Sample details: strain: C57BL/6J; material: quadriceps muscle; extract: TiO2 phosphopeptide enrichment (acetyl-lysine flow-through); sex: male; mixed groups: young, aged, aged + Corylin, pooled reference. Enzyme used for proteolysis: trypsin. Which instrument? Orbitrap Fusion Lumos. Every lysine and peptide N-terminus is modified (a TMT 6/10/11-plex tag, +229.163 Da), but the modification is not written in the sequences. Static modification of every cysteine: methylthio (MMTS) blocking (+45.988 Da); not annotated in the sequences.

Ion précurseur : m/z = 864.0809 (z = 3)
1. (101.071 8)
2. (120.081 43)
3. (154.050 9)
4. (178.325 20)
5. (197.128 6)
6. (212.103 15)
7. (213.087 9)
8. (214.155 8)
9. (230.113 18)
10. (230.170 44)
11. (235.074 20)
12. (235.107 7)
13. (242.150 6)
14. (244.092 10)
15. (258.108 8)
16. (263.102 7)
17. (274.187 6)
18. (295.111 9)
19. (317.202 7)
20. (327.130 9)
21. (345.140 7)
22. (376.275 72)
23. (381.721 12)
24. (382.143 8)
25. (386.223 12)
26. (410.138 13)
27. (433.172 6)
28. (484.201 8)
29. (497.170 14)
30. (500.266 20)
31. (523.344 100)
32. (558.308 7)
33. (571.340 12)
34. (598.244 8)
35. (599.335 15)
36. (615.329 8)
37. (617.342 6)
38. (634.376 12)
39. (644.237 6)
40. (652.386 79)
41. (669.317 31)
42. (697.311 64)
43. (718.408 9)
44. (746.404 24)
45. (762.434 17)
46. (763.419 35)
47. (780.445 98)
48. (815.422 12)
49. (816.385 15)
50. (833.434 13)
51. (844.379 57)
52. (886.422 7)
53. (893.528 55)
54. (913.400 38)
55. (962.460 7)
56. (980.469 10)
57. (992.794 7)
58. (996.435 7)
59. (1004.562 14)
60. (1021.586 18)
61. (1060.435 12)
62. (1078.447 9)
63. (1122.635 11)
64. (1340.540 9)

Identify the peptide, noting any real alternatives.
SS[+79.9663]NVFSM[+15.9949]FDQTQIQEFK
Chance of being right: 98%

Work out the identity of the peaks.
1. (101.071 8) immonium Q
2. (120.081 43) immonium F
3. (154.050 9) none
4. (178.325 20) none
5. (197.128 6) none
6. (212.103 15) internal QT-H2O
7. (213.087 9) none
8. (214.155 8) internal QI-CO
9. (230.113 18) internal QT
10. (230.170 44) cleaved tag
11. (235.074 20) internal SM[+15.9949]
12. (235.107 7) internal FS
13. (242.150 6) internal QI
14. (244.092 10) internal DQ
15. (258.108 8) internal QE
16. (263.102 7) internal FD
17. (274.187 6) none
18. (295.111 9) internal M[+15.9949]F
19. (317.202 7) b1
20. (327.130 9) internal DQT-H2O
21. (345.140 7) internal DQT
22. (376.275 72) y1
23. (381.721 12) y4-H2O++
24. (382.143 8) internal FSM[+15.9949]
25. (386.223 12) b2-H3PO4
26. (410.138 13) internal M[+15.9949]FD
27. (433.172 6) none
28. (484.201 8) b2
29. (497.170 14) internal SM[+15.9949]FD
30. (500.266 20) b3-H3PO4
31. (523.344 100) y2
32. (558.308 7) none
33. (571.340 12) none
34. (598.244 8) b3
35. (599.335 15) b4-H3PO4
36. (615.329 8) none
37. (617.342 6) y8-NH3++
38. (634.376 12) y3-H2O
39. (644.237 6) none
40. (652.386 79) y3
41. (669.317 31) a4
42. (697.311 64) b4
43. (718.408 9) none
44. (746.404 24) b5-H3PO4
45. (762.434 17) y4-H2O
46. (763.419 35) y4-NH3
47. (780.445 98) y4
48. (815.422 12) none
49. (816.385 15) a5
50. (833.434 13) b6-H3PO4
51. (844.379 57) b5
52. (886.422 7) none
53. (893.528 55) y5
54. (913.400 38) b6-H2O
55. (962.460 7) none
56. (980.469 10) b7-H3PO4
57. (992.794 7) none
58. (996.435 7) none
59. (1004.562 14) y6-NH3
60. (1021.586 18) y6
61. (1060.435 12) b7-H2O
62. (1078.447 9) b7
63. (1122.635 11) y7
64. (1340.540 9) b9